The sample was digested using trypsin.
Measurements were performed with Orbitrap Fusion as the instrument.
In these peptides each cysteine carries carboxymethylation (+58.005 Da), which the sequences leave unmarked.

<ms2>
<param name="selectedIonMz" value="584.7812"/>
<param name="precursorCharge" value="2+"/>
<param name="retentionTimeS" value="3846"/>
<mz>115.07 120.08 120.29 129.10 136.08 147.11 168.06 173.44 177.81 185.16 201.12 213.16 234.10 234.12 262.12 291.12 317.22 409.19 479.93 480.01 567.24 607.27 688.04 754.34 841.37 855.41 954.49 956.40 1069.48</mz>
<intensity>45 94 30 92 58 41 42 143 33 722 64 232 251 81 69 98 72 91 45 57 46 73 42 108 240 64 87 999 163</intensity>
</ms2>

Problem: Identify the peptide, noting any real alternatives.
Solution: VLDSFCEGLK [firm, 99%]

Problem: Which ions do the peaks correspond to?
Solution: {"120.08": "imm. F", "129.10": "y1-H2O", "147.11": "y1", "185.16": "a2", "213.16": "b2", "317.22": "y3", "607.27": "y5", "754.34": "y6", "841.37": "y7", "956.40": "y8", "1069.48": "y9"}

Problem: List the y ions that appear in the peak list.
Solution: y1, y3, y5, y6, y7, y8 and y9.